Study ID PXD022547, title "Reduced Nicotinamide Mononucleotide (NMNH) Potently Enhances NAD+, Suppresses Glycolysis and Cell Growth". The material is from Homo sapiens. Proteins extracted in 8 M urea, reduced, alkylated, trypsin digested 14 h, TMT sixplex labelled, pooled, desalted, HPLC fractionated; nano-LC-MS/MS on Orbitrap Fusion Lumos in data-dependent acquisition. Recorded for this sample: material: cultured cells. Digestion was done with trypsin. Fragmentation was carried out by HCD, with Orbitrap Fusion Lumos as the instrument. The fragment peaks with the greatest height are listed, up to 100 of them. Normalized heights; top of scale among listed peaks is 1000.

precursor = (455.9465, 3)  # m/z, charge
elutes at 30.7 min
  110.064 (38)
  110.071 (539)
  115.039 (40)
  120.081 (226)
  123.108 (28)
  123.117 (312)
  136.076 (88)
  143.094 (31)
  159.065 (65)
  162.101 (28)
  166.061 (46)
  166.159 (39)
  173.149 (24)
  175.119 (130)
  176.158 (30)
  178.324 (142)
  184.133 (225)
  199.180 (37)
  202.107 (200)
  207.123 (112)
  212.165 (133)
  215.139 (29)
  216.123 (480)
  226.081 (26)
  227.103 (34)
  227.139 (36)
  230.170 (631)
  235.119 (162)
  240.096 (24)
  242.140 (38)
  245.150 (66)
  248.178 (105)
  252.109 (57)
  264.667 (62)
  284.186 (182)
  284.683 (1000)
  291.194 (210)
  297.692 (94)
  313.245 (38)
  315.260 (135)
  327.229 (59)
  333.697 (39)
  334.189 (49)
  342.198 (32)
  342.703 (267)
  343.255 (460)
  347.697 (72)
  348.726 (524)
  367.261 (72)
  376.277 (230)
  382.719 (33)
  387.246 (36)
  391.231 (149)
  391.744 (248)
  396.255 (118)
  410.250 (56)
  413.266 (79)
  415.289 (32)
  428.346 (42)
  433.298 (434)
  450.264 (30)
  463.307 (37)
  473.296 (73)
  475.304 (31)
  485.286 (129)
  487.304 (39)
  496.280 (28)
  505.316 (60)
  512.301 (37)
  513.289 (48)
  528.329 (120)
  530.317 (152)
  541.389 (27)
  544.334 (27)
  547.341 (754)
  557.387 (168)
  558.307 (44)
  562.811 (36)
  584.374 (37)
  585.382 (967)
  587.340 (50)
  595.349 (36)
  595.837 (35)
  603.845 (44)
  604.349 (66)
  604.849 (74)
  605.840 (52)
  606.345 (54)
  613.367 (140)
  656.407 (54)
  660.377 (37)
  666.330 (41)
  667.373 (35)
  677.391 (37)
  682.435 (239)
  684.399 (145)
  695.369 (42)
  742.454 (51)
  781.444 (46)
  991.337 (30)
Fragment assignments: 376.28 -> y1; 433.30 -> y2; 547.34 -> y3; 684.40 -> y4; 342.70 -> y4 2+; 391.23 -> y5 2+; 343.26 -> b1; 585.38 -> b3; 682.44 -> b4; 410.25 -> b5 2+; 415.29 -> y2-H2O; 530.32 -> y3-NH3; 667.37 -> y4-NH3; 334.19 -> y4-NH3 2+; 382.72 -> y5-NH3 2+; 315.26 -> a1; 428.35 -> a2; 557.39 -> a3; 110.07 -> Imm-H; 230.17 -> tag ion
Plausible peptides: {"(tmt)-ILEPHNGK(tmt)": "99%"}
Elemental formula: C56[13C]8H106N14[15N]2O16
Calculated mass: 1364.8182 Da
Error: -0.4 ppm
Protein: Tyrosine-protein phosphatase non-receptor type 1 (PTPN1, P18031)
Residues: 316-323
Species: Homo sapiens
Residues whose order the peaks leave open: L2-E3